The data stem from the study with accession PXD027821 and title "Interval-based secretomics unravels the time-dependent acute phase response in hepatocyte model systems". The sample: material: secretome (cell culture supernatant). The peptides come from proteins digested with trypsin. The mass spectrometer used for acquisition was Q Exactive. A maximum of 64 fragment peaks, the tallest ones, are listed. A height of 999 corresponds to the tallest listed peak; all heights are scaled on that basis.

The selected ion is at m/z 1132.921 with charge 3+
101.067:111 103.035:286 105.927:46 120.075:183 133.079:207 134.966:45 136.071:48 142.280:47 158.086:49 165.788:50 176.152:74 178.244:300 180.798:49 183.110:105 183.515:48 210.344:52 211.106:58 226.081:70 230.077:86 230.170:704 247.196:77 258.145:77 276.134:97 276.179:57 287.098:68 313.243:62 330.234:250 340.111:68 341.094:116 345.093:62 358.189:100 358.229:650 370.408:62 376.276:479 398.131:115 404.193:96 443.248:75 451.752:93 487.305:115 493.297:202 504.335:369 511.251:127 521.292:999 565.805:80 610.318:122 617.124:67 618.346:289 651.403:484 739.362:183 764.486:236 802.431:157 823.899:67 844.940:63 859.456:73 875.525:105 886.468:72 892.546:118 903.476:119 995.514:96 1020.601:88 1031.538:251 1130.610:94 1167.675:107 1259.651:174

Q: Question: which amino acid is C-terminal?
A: That is lysine (K).

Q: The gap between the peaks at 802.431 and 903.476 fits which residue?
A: It works out to 101.045, which fits threonine (T) (residue mass 101.048).

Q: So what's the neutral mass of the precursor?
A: The calculation (m/z − 1.00728) × 3 returns 3395.741 Da.

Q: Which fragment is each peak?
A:
376.276,y1
504.335,y2
651.403,y3
764.486,y4
892.546,y5
1020.601,y6
1167.675,y7
358.229,b1
521.292,b2
618.346,b3
802.431,b5
903.476,b6
1031.538,b7
1130.610,b8
1259.651,b9
487.305,y2-17
875.525,y5-17
330.234,a1
493.297,a2
230.077,int ND
258.145,int SAV
276.134,int FQ
287.098,int NDG
404.193,int FQQ
511.251,int PPSTQ
610.318,int PPSTQV
230.170,whole tag

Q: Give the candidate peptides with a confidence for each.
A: (+229.16)-QYPPSTQVEVQNDGAESAVFQQLFQK(+229.16) (confident)

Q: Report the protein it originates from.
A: Villin-1 (VIL1, P09327), residues 323 to 348.